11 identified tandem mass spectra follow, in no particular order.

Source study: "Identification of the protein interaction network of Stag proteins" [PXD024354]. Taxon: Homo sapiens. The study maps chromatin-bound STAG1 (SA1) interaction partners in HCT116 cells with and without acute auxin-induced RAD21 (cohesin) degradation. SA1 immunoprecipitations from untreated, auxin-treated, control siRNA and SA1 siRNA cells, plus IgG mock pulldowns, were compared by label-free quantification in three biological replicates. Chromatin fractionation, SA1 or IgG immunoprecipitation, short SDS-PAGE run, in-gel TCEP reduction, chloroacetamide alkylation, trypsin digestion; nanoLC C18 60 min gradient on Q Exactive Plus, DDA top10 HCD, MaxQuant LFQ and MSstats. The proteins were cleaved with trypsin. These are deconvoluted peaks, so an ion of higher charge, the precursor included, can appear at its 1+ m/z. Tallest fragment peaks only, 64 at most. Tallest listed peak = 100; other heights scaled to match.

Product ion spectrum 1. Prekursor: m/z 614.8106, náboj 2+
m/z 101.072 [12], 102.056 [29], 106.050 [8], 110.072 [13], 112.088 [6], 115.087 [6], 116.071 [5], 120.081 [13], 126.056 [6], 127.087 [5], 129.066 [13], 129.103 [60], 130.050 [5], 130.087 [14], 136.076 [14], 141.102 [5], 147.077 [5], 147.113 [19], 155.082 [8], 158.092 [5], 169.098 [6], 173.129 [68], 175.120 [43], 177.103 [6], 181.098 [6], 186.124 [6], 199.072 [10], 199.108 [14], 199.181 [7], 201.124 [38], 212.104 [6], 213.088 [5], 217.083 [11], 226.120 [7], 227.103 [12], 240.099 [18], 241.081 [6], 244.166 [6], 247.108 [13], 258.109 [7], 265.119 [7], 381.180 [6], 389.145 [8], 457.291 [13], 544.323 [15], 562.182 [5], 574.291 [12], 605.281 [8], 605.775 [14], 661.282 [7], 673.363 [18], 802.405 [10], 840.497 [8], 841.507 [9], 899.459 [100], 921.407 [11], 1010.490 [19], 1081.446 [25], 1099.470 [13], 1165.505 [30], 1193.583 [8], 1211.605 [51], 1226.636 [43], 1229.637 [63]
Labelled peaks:
mz,ion
175.12,y1 +R
457.29,y4 +PGK
544.32,y5 +S
673.36,y6 +E
802.41,y7 +E
899.46,y8 +P
201.12,b2 +SL
158.09,y1-NH3
1010.49,y9-H2O
173.13,a2
102.06,imm E
112.09,imm R-NH3
Best candidate: SLEPEESPGKR
Match probability: 99%

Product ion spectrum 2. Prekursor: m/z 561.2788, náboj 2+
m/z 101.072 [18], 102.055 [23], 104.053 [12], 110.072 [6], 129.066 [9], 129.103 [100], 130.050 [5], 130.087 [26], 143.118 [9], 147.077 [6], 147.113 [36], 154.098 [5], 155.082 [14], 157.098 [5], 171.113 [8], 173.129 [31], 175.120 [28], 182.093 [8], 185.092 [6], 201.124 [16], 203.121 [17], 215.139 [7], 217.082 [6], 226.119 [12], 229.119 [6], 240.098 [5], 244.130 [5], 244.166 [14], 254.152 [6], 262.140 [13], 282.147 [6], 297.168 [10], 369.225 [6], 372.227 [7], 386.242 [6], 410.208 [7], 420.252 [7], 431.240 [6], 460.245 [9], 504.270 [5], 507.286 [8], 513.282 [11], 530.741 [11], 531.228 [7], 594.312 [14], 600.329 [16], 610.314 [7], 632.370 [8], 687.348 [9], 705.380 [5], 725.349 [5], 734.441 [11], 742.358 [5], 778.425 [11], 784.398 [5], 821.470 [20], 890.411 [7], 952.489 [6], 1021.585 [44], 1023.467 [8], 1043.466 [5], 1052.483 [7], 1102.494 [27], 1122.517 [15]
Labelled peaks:
mz,ion
147.11,y1 +K
262.14,y2 +D
504.27,y4 +LE
244.13,b2 +KD
372.23,b3 +K
129.10,y1-H2O
130.09,y1-NH3
226.12,b2-H2O
102.06,imm E
104.05,imm M
Best candidate: KDKDMLEDK
Match probability: 90%

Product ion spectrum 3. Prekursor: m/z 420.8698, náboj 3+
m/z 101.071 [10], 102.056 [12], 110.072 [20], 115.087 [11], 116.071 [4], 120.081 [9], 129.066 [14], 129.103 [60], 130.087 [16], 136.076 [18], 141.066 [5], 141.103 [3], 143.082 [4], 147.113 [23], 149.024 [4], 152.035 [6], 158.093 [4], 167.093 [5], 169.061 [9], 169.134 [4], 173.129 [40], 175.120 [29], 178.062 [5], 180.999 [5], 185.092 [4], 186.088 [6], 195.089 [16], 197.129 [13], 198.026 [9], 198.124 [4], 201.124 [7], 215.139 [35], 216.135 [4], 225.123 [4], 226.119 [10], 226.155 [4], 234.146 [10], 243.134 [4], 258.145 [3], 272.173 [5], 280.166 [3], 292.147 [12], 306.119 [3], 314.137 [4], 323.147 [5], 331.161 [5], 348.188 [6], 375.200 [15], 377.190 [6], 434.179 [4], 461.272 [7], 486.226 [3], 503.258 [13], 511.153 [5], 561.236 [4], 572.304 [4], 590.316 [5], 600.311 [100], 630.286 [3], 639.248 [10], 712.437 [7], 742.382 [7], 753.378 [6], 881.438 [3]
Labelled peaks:
mz,ion
147.11,y1 +K
234.15,y2 +S
348.19,y3 +N
461.27,y4 +L
590.32,y5 +E
753.38,y6 +Y
377.19,y6²⁺
881.44,y7 +Q
186.09,b2 +GQ
129.10,y1-H2O
130.09,y1-NH3
216.14,y2-H2O
331.16,y3-NH3
572.30,y5-H2O
169.06,b2-NH3
158.09,a2
323.15,internal QGH
101.07,imm Q
102.06,imm E
110.07,imm H
136.08,imm Y
Best candidate: GQGHQYELNSK
Match probability: 99%

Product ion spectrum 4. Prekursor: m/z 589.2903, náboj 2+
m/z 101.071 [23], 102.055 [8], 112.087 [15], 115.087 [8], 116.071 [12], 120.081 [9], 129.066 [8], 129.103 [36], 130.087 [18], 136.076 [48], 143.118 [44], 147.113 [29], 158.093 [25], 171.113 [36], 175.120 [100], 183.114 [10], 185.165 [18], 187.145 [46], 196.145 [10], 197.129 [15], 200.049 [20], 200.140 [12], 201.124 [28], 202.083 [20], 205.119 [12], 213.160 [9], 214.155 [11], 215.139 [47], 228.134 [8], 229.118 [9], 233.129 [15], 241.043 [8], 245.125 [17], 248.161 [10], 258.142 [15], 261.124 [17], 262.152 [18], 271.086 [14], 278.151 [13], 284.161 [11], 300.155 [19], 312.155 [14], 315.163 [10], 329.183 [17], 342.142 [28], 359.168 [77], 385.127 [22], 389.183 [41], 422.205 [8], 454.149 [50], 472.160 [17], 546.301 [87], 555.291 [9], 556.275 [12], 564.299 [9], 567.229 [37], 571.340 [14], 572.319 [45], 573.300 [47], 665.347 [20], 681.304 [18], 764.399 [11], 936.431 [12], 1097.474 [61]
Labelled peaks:
mz,ion
175.12,y1 +R
936.43,y8
329.18,b3 +QLS
158.09,y1-NH3
312.16,b3-NH3
101.07,a1
214.16,a2
102.06,imm E
112.09,imm R-NH3
Best candidate: QLSSETDLER
Match probability: 90%

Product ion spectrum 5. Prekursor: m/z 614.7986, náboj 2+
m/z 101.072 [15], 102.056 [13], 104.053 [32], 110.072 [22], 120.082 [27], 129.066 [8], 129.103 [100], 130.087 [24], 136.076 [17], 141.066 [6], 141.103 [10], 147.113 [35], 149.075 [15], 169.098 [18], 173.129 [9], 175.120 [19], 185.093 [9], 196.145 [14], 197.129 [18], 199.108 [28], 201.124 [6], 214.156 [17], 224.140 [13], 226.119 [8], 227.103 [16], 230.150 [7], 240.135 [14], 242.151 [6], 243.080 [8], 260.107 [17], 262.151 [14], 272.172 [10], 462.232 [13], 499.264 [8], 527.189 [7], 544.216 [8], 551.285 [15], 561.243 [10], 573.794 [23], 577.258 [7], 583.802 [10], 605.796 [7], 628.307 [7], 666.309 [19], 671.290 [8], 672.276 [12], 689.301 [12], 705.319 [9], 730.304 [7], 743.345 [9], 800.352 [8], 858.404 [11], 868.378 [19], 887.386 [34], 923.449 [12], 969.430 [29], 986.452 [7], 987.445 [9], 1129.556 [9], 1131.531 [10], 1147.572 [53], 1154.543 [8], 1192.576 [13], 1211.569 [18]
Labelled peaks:
mz,ion
147.11,y1 +K
730.30,y6
858.40,y7 +K
987.45,y8 +E
242.15,b2 +QL
129.10,y1-H2O
130.09,y1-NH3
230.15,y2-CH4SO
551.29,y5-CH4SO
666.31,y6-CH4SO
923.45,y8-CH4SO
969.43,y8-H2O
224.14,b2-H2O
101.07,a1
214.16,a2
605.80,parent-H2O²⁺
102.06,imm E
104.05,imm M
120.08,imm F
Best candidate: QLEKDFSSM(+15.99)K
Match probability: 90%

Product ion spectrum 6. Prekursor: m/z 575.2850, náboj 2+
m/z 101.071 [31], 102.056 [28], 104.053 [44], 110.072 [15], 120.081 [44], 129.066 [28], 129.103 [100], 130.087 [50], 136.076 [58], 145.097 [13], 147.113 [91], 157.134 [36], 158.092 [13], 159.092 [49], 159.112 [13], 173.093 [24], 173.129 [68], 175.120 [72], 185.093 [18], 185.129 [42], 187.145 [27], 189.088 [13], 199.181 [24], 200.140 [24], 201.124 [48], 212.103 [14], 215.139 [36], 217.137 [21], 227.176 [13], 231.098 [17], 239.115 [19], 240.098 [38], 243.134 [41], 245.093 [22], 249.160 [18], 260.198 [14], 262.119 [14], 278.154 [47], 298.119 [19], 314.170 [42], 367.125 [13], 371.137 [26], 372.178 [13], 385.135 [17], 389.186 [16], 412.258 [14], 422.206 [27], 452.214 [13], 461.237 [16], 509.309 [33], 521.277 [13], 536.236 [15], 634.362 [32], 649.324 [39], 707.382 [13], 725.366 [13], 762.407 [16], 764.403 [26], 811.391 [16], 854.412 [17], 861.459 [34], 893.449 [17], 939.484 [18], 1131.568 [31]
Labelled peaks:
mz,ion
147.11,y1 +K
278.15,y2 +M
536.24,y4 +EE
649.32,y5 +L
762.41,y6 +I
893.45,y7 +M
129.10,y1-H2O
130.09,y1-NH3
389.19,y3-H2O
239.12,b2-H2O
240.10,b2-NH3
371.14,b3-NH3
725.37,b6-H2O
854.41,b7-H2O
101.07,a1
372.18,internal LEE
102.06,imm E
104.05,imm M
Best candidate: QQMILEEMK
Match probability: 99%

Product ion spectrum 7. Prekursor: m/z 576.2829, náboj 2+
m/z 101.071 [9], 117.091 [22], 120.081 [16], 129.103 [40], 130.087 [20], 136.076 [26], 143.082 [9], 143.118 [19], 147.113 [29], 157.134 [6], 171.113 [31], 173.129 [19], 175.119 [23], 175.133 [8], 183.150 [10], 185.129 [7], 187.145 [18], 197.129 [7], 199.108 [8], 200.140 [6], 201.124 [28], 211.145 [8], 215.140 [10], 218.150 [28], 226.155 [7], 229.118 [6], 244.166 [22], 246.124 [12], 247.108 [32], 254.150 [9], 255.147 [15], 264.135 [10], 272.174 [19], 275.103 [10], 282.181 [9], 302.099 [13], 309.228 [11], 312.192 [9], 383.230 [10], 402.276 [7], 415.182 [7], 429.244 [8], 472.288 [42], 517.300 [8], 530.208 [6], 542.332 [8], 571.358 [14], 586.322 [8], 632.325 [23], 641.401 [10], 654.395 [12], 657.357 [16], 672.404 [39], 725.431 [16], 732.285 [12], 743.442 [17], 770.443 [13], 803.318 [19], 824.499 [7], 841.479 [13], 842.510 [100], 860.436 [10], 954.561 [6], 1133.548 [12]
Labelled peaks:
mz,ion
147.11,y1 +K
218.15,y2 +A
402.28,y4 +AI
517.30,y5 +D
632.33,y6 +D
860.44,y8 +DI
129.10,y1-H2O
130.09,y1-NH3
200.14,y2-H2O
201.12,y2-NH3
275.10,b2-NH3
732.29,b6-H2O
803.32,b7-H2O
101.07,a1
264.14,a2
302.10,internal DDA
415.18,internal IDDA
136.08,imm Y
Best candidate: QYDIDDAIAK
Match probability: 99%

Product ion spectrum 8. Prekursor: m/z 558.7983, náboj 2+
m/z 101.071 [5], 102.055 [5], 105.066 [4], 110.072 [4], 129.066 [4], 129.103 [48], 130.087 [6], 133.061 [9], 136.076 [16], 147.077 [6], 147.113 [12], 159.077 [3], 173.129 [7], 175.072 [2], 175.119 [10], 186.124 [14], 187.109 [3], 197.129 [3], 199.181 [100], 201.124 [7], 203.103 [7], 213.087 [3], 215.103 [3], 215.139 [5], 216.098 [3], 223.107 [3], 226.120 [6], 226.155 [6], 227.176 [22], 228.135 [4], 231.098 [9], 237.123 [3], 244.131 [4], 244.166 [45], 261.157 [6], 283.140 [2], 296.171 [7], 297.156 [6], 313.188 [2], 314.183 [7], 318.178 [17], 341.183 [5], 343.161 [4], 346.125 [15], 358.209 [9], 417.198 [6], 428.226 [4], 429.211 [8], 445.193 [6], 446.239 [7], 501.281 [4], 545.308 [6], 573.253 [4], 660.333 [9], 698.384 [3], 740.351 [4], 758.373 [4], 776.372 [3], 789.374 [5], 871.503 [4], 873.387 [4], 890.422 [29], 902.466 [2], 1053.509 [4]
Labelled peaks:
mz,ion
147.11,y1 +K
318.18,y3 +NG
776.37,y7
890.42,y8 +N
227.18,b2 +IL
129.10,y1-H2O
130.09,y1-NH3
186.12,y2-H2O
187.11,y2-NH3
429.21,y4-H2O
758.37,y7-H2O
199.18,a2
102.06,imm E
Best candidate: ILNSELENGK
Match probability: 90%

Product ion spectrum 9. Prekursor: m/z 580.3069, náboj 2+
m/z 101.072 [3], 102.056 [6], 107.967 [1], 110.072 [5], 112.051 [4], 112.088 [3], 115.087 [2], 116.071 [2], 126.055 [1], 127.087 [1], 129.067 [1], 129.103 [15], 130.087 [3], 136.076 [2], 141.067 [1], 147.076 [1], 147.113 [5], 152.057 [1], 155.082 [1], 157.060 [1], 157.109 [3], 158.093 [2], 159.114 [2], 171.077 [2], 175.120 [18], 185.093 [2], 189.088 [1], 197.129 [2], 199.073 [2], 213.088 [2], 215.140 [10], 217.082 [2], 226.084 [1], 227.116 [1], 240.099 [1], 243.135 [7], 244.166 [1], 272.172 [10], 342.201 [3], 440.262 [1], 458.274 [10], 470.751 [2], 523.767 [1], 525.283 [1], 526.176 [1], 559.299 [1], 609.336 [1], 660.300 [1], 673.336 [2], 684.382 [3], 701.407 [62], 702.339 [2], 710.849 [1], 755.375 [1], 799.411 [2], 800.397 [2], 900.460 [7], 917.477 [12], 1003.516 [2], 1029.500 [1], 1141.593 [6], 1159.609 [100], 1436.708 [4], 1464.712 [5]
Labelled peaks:
mz,ion
175.12,y1 +R
458.27,y4 +PVS
701.41,y6 +SR
917.48,y8 +TD
523.77,y9²⁺ +E
243.14,b2 +LE
702.34,b6
157.11,y1-H2O
158.09,y1-NH3
440.26,y4-H2O
684.38,y6-NH3
342.20,y6-H2O²⁺
799.41,y7-NH3
900.46,y8-NH3
1029.50,y9-NH3
215.14,a2
1159.61,parent
102.06,imm E
112.09,imm R-NH3
Best candidate: LETDSRPVSR
Match probability: 98%

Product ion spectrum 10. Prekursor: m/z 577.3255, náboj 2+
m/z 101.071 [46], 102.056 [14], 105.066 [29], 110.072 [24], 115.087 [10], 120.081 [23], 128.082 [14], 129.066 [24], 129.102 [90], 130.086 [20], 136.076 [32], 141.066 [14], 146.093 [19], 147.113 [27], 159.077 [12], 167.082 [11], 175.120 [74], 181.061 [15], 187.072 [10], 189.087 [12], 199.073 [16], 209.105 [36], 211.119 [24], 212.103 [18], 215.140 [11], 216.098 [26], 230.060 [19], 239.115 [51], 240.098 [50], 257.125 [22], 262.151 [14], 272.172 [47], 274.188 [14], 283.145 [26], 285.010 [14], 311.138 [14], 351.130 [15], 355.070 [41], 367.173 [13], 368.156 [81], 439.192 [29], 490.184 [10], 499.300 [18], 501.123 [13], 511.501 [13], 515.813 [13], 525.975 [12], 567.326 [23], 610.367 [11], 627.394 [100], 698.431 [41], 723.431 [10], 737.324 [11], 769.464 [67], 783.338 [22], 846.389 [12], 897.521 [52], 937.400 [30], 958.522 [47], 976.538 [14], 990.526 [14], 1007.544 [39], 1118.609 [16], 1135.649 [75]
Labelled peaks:
mz,ion
147.11,y1 +K
627.39,y5
698.43,y6 +A
769.46,y7 +A
897.52,y8 +Q
257.13,b2 +QQ
1007.54,b9
129.10,y1-H2O
130.09,y1-NH3
610.37,y5-NH3
239.12,b2-H2O
240.10,b2-NH3
367.17,b3-H2O
368.16,b3-NH3
439.19,b4-NH3
990.53,b9-NH3
101.07,a1
Best candidate: QQQAAPNLRK
Match probability: 99%

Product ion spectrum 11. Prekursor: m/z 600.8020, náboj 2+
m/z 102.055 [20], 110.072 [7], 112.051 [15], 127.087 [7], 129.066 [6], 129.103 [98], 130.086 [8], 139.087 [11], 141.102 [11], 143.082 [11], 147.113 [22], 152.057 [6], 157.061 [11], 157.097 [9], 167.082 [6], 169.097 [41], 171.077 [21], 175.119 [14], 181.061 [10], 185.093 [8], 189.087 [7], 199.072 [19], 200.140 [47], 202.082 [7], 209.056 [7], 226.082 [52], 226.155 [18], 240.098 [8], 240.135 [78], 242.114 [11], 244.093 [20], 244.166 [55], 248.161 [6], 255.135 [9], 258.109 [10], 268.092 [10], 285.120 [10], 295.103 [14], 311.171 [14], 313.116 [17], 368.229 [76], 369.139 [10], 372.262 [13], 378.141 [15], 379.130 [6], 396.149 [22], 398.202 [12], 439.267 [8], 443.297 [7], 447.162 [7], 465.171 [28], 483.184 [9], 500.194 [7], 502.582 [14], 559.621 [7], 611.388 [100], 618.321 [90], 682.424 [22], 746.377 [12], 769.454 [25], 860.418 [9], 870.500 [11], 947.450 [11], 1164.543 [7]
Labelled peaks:
mz,ion
175.12,y1 +R
618.32,y6
746.38,y7 +Q
860.42,y8 +N
947.45,y9 +S
157.10,b2 +VG
139.09,b2-H2O
129.10,a2
226.16,a3
242.11,internal GPS
Best candidate: VGPSNQPSTSAR
Match probability: 99%